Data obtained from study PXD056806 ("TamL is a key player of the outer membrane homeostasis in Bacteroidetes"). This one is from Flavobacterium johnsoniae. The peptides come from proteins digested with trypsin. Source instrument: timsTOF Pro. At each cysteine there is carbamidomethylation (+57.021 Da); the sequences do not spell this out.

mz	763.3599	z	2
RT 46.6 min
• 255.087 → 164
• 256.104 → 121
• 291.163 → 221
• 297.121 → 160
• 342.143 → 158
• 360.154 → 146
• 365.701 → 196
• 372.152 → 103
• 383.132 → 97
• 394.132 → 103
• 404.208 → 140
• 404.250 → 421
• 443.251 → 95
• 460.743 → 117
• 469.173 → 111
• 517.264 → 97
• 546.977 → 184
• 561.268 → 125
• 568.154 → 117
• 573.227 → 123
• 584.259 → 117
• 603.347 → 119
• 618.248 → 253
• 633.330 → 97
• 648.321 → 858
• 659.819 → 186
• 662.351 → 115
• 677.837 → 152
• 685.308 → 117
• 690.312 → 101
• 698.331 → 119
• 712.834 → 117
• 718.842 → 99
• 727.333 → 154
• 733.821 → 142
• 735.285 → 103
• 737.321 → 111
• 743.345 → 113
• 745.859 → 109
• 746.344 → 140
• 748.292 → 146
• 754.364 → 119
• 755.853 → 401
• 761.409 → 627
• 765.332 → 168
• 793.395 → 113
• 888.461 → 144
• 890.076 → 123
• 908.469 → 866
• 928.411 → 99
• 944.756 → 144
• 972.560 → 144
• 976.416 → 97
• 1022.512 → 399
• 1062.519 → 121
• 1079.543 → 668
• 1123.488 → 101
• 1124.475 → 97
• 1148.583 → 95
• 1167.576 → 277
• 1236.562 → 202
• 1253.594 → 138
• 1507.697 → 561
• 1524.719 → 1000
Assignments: y3 (291.163) | b4-H2O (342.143) | b4 (360.154) | y4 (404.250) | b7 (618.248) | y6 (648.321) | y13^2 (677.837) | b8-NH3 (748.292) | precursor-H2O^2 (754.364) | y7 (761.409) | y8 (908.469) | b10-NH3 (976.416) | y9 (1022.512) | y10-NH3 (1062.519) | y10 (1079.543) | y12-NH3 (1236.562) | y12 (1253.594)
Peptide: NGTSSGNFLN[+0.9840]ELSGK
P(correct): 95%
Modifications: deamidation on N10
Elemental formula: C63H100N18O26
Error: -0.2 ppm
Cleavages seen: 10 of 14
Protein match: SusC-like TonB-dependent receptor (Fjoh_0403, A5FMY7)
Observed mass: 1524.705 Da
Stretches of unproven order: N1-G2, N10-E11, S13-K15